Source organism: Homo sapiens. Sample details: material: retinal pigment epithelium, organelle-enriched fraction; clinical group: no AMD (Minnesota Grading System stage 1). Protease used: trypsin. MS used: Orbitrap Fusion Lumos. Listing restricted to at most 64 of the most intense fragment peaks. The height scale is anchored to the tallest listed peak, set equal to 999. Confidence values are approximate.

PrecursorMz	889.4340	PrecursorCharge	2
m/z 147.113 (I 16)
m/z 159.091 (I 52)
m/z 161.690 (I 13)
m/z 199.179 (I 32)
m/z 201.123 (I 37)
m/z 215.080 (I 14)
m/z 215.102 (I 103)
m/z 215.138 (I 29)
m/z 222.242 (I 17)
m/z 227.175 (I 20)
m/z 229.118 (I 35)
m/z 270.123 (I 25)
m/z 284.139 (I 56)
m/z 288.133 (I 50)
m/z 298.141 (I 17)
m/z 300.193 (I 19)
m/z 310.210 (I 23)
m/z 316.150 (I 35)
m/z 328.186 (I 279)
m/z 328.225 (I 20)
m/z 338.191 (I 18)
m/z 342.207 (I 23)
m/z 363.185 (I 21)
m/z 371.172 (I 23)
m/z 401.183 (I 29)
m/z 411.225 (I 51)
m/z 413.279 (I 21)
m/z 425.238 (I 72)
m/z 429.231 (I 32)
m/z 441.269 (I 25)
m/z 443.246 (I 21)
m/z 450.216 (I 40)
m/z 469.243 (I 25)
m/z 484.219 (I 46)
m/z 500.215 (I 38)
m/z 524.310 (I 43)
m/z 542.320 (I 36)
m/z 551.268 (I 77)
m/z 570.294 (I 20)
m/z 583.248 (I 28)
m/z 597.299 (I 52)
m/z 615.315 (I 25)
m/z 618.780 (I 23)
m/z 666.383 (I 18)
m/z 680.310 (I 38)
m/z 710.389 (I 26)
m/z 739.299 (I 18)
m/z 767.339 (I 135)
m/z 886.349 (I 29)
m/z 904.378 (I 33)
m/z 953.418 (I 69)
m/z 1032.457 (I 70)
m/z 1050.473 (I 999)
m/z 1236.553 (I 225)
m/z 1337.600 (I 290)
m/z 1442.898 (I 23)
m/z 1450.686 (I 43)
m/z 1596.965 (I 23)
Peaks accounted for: 147.113 [y1 +K]; 363.185 [y3 +SE]; 450.216 [y4 +S]; 551.268 [y5 +T]; 680.310 [y6 +E]; 767.339 [y7 +S]; 953.418 [y8 +W]; 1050.473 [y9 +P]; 1236.553 [y10 +W]; 618.780 [y10 2+]; 1337.600 [y11 +T]; 1450.686 [y12 +I]; 215.102 [b2 +VD]; 328.186 [b3 +L]; 441.269 [b4 +I]; 542.320 [b5 +T]; 1032.457 [y9-H2O]; 524.310 [b5-H2O]; 710.389 [b6-H2O]; 300.193 [a3]; 199.179 [internal LI-CO]; 201.123 [internal DL-CO]; 215.138 [internal IT]; 227.175 [internal LI]; 229.118 [internal DL]; 270.123 [internal TW-H2O]; 284.139 [internal WP]; 288.133 [internal TW]; 310.210 [internal LIT-H2O]; 328.225 [internal LIT]; 371.172 [internal PWS]; 443.246 [internal DLIT]; 500.215 [internal PWSE]; 159.091 [imm. W]
Possible peptides:
  VDLITWPWSETSSEK - 99%
Formula: C81H120N18O27
Theoretical neutral mass: 1776.8570 Da
Precursor mass error: -2.0 ppm
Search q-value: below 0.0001
Source protein: Interphotoreceptor matrix proteoglycan 2 (IMPG2, Q9BZV3)
Measured neutral mass: 1776.853 Da
Stretches of unproven order: V1-D2, S13-E14